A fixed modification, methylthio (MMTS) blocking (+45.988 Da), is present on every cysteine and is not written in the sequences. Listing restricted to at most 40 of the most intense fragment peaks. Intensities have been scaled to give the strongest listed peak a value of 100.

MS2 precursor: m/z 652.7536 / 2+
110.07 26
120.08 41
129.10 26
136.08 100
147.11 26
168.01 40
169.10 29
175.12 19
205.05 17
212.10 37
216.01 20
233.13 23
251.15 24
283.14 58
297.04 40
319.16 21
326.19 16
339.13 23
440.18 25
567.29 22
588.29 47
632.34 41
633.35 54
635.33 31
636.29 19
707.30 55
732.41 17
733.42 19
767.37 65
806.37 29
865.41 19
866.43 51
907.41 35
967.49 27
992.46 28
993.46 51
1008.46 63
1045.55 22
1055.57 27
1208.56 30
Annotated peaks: y1 147.11, y3 319.16, y6 707.30, y7 806.37, y8 907.41, y9 1008.46, b2 297.04, y1-H2O 129.10
Top candidate: CM(ox)TTVSWDGDK, probability 0.99
Modified residues: oxidation on M2
Formula: C52H81N13O20S3
Precursor mass error: +3.3 ppm
Source protein: Retinol-binding protein 1 (Rbp1, P02696)
Residues: 83-93
Protein's organism: Rattus norvegicus
Measured neutral mass: 1303.493 Da

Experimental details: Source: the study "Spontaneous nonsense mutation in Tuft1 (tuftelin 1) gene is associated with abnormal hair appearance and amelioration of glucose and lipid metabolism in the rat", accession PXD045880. The specimen is from Rattus norvegicus. The sample: strain: BXH6 recombinant inbred; material: liver; genotype: Tuft1 nonsense mutant. Proteins were subjected to digestion with trypsin. Acquisition: HCD on Orbitrap Exploris 480.